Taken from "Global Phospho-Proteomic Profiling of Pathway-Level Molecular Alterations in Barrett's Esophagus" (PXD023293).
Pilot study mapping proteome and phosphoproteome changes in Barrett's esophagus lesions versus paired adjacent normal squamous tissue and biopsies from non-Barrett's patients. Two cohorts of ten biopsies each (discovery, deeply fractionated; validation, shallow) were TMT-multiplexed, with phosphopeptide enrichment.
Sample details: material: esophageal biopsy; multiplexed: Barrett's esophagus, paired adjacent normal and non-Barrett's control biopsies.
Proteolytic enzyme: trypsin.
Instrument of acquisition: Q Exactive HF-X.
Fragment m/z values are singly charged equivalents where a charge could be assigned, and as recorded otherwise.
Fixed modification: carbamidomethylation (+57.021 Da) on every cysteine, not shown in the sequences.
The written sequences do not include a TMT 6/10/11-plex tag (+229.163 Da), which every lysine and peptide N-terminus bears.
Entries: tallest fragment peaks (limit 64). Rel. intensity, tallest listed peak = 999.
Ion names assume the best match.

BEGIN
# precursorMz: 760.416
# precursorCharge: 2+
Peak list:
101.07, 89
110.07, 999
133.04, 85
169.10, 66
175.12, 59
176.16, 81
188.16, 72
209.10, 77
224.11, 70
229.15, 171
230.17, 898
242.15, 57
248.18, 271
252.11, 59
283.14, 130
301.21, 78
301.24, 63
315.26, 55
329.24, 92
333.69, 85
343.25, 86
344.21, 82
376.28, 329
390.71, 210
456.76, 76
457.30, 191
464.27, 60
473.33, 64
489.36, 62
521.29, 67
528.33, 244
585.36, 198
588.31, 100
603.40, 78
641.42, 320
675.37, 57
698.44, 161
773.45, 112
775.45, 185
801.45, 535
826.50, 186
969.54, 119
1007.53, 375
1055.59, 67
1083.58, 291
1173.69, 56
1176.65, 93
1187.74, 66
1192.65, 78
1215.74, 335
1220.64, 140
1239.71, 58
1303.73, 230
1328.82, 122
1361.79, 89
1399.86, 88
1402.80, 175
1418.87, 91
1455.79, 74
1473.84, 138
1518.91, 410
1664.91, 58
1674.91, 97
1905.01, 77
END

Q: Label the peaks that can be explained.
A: {"immonium H": 110.07, "whole tag": 230.17, "b5": 801.45, "b4": 641.42, "b8": 1083.58, "b3": 528.33, "b2": 457.30, "y2": 229.15, "b9": 1220.64, "internal-PAN": 283.14, "b7": 969.54, "a5": 773.45, "immonium C(cam)": 133.04, "b1": 344.21, "a9": 1192.65, "a8": 1055.59}

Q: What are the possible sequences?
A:
1. NLALCPANHAPL, probability 0.99

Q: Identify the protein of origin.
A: Junction plakoglobin (JUP, P14923), residues 507 to 518 (other genes whose proteins hold it: 1).

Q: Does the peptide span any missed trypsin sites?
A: None present.